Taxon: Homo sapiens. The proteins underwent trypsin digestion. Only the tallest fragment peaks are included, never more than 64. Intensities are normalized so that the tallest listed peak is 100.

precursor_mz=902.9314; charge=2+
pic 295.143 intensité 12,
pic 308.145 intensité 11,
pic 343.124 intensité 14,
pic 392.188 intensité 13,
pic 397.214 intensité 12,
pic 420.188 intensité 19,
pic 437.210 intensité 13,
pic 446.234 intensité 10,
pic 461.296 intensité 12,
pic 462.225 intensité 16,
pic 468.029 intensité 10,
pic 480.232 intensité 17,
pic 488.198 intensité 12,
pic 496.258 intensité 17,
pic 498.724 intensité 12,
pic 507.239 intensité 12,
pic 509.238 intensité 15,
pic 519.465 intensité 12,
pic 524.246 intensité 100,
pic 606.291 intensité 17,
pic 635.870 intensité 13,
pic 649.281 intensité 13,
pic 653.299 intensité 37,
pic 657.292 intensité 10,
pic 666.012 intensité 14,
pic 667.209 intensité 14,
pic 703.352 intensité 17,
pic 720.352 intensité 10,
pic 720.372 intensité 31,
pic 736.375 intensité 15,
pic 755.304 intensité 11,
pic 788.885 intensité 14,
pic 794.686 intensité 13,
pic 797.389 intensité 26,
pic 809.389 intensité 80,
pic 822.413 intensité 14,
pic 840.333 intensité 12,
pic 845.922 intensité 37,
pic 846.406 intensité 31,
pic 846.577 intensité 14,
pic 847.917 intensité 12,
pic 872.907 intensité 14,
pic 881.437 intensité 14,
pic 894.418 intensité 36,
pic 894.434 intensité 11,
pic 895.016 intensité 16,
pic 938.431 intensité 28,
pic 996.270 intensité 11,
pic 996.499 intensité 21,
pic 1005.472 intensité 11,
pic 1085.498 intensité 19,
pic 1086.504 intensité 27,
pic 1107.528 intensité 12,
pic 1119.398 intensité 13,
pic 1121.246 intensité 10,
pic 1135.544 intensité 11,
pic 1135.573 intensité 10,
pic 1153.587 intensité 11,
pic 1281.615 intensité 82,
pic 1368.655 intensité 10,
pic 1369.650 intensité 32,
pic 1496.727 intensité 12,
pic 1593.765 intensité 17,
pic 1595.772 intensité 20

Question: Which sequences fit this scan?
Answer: (cam)-GPPQSPVFEGVYNNSR, 90%

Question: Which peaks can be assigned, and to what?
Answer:
mz,ion
524.246,b5+
1281.615,y11+
809.389,y7+
845.922,y15++
653.299,y5+
894.418,precursor-NH3++
720.372,b7+
938.431,y8+
797.389,y14++
1085.498,y9+
420.188,b4-NH3+
1593.765,y14+
437.210,b4+
1496.727,y13+
1135.544,b11-NH3+
1368.655,y12+

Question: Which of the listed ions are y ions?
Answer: y5, y7, y8, y9, y11, y12, y13, y14 and y15.

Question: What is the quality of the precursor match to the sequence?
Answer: The calculated m/z comes out at 902.9343, for an error of -3.2 ppm.